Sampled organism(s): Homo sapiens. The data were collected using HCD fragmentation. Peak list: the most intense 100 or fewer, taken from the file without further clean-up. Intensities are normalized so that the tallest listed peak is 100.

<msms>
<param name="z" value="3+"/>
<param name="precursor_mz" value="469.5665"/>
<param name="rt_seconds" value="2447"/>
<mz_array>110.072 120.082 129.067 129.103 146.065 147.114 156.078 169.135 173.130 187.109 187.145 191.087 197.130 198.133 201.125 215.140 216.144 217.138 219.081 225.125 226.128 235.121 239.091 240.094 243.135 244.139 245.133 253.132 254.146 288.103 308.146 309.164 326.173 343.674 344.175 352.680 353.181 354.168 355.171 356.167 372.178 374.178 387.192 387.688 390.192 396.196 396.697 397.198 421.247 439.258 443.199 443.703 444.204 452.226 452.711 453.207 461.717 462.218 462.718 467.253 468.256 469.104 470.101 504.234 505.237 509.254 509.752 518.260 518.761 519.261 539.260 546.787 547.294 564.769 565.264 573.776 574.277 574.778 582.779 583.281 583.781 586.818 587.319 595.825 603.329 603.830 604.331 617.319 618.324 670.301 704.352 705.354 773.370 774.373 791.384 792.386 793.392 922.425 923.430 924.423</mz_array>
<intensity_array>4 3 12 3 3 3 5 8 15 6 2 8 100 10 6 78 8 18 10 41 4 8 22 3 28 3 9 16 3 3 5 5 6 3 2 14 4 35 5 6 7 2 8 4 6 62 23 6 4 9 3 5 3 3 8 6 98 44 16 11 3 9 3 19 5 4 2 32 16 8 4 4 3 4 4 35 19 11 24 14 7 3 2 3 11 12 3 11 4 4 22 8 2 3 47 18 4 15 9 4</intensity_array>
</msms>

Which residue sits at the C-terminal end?
It is histidine (H).

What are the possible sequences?
EIEIMSSLNHPH
Certainty: 0.99
Runners-up: none found

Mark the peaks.
mz,ion
156.078,y1
253.132,y2
390.192,y3
504.234,y4
617.319,y5
309.164,y5++
704.352,y6
352.680,y6++
791.384,y7
396.196,y7++
922.425,y8
461.717,y8++
518.260,y9++
582.779,y10++
243.135,b2
372.178,b3
235.121,y2-H2O
343.674,y6-H2O++
773.370,y7-H2O
387.192,y7-H2O++
452.711,y8-H2O++
453.207,y8-NH3++
509.254,y9-H2O++
573.776,y10-H2O++
225.125,b2-H2O
354.168,b3-H2O
467.253,b4-H2O
215.140,a2
173.130,internal SL-CO
191.087,internal MS-CO
201.125,internal SL
217.138,internal IM-CO
219.081,internal MS
245.133,internal IM
356.167,internal EIM-H2O
374.178,internal EIM
452.226,internal SLNH
110.072,immonium H
216.144,a2 iso1
226.128,b2-H2O iso1
244.139,b2 iso1
344.175,y6-H2O++ iso1
353.181,y6++ iso1
355.171,b3-H2O iso1
396.697,y7++ iso1
397.198,y7++ iso2
462.218,y8++ iso1
462.718,y8++ iso2
468.256,b4-H2O iso1
505.237,y4 iso1
509.752,y9-H2O++ iso1
518.761,y9++ iso1
519.261,y9++ iso2
574.277,y10-H2O++ iso1
574.778,y10-H2O++ iso2
583.281,y10++ iso1
583.781,y10++ iso2
618.324,y5 iso1
705.354,y6 iso1
792.386,y7 iso1
793.392,y7 iso2
923.430,y8 iso1

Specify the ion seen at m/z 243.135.
Peak m/z 243.135 -> b2: the first 2 residues (EI), charge 1+.

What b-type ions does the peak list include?
b2 and b3.

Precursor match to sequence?
Expected m/z 469.5626; deviation +8.3 ppm.

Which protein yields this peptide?
NUAK family SNF1-like kinase 1 (NUAK1, O60285), residues 103 to 114 (shared; other genes: 1).